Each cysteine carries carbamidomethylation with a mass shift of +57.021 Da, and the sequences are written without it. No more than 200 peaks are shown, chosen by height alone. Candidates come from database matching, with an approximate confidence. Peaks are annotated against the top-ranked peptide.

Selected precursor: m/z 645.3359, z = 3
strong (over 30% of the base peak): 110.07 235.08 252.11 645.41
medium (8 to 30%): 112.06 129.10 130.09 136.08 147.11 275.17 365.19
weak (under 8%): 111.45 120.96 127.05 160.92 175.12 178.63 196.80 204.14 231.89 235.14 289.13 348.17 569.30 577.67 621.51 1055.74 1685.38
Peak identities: 147.11: y1 +K, 204.14: y2 +G, 275.17: y3 +A, 569.30: y12 2+, 252.11: b2 +NH, 365.19: b3 +L, 129.10: y1-H2O, 130.09: y1-NH3, 235.08: b2-NH3, 348.17: b3-NH3, 110.07: immonium H, 136.08: immonium Y
Rank 1: NHLVYVAGPSHGQEVAAGK [probable]
Mods: none
Formula: C85H132N26O26
Calculated monoisotopic mass: 1932.9806 Da
Mass error: +2.7 ppm
Bonds covered: 6 of 18
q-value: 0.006
Source protein: Glycerol-3-phosphate dehydrogenase [NAD(P)+] (gpsA, S6A2N2)
Protein positions: 142-160
Measured neutral mass: 1932.986 Da

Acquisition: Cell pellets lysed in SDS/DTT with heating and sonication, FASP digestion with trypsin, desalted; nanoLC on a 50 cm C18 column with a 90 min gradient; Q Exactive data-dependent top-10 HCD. Sample details: organism: Treponema pedis; material: cell pellet. The enzyme used for digestion was trypsin. The instrument in this experiment was Q Exactive.